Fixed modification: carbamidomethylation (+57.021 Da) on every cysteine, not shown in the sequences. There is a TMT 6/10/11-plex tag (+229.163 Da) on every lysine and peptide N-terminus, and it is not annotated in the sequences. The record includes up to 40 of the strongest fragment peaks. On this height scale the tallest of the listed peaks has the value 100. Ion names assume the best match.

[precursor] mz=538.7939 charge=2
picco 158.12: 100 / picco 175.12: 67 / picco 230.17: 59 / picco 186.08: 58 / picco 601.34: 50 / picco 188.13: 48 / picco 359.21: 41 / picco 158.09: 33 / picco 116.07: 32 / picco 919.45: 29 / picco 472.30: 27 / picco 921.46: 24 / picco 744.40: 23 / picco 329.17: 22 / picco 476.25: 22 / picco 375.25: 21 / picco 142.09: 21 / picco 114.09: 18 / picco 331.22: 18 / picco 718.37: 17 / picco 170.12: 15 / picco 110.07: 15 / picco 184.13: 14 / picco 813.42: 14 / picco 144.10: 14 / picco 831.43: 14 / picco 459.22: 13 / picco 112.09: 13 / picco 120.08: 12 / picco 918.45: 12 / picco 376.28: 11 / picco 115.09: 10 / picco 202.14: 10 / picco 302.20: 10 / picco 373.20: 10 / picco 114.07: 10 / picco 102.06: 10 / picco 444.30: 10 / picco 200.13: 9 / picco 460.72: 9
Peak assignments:
m/z 102.06: Imm-E
m/z 112.09: Imm-R-NH3
m/z 158.09: y1-NH3
m/z 175.12: y1
m/z 230.17: tag ion
m/z 331.22: a1
m/z 359.21: b1
m/z 444.30: a2
m/z 459.22: y4-NH3
m/z 472.30: b2
m/z 476.25: y4
m/z 601.34: b3
m/z 718.37: y6
m/z 744.40: b4
m/z 813.42: b5-H2O
m/z 831.43: b5
Call: EIEE[Methyl]SAR (prob. 90%)
Mods: methylation on E4
Theoretical neutral mass: 1075.5712 Da
Bond coverage: 6 of 6
Order taken from the database: none

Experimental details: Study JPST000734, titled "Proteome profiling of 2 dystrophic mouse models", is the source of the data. The biological material was derived from Mus musculus. Conditions of this sample: strain: C57BL/6 background; material: tibialis anterior muscle; health: mixed: healthy and Duchenne muscular dystrophy models; time: 16 weeks of age; multiplexed genotypes: wild type, mdx, mdx52 (3 mice each); fraction: IEF fraction 46. Protein digestion was performed with trypsin. Note that the data were acquired on Q Exactive with HCD fragmentation.